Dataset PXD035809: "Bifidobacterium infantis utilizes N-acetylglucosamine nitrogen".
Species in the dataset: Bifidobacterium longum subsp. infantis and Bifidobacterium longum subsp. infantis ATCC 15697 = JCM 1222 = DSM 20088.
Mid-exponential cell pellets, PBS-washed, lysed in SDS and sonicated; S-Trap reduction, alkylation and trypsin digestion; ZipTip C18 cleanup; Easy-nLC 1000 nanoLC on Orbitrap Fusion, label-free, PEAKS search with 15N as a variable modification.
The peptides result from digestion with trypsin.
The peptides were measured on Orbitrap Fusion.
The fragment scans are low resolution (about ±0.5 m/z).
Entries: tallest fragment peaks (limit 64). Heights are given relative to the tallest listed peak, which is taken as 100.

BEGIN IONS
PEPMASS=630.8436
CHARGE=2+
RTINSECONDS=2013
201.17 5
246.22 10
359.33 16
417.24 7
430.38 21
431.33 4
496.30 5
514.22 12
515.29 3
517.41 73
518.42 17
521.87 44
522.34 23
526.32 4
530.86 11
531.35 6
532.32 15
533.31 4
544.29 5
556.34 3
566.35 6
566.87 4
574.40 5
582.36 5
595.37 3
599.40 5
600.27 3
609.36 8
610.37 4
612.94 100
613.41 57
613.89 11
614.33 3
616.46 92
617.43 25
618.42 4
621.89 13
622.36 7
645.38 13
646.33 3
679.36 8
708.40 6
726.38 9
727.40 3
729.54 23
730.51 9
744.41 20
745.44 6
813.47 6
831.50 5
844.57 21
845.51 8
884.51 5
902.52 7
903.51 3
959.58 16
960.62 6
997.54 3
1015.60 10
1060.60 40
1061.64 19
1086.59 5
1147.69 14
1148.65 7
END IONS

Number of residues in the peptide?
It has 12 residues.

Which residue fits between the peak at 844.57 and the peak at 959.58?
Subtraction gives 115.01, which matches the residue mass of aspartate (D) (115.03).

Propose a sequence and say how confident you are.
ISTDDIVSALAR (prob. 99%)

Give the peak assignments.
246.22,y2
359.33,y3
430.38,y4
517.41,y5
616.46,y6
729.54,y7
844.57,y8
959.58,y9
1060.60,y10
530.86,y10^2
1147.69,y11
574.40,y11^2
201.17,b2
417.24,b4
532.32,b5
645.38,b6
744.41,b7
831.50,b8
902.52,b9
1015.60,b10
1086.59,b11
599.40,y6-NH3
521.87,y10-H2O^2
514.22,b5-H2O
726.38,b7-H2O
813.47,b8-H2O
884.51,b9-H2O
997.54,b10-H2O
621.89,precursor-H2O^2
431.33,y4 13C
518.42,y5 13C
533.31,b5 13C
617.43,y6 13C
646.33,b6 13C
727.40,b7-H2O 13C
730.51,y7 13C
745.44,b7 13C
845.51,y8 13C
903.51,b9 13C
960.62,y9 13C
1061.64,y10 13C
1148.65,y11 13C

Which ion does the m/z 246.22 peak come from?
The ion y2 accounts for m/z 246.22: the last 2 residues (AR), charge 1+.

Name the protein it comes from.
Chorismate synthase (aroC, B7GS97, Bifidobacterium longum), residues 28 to 39.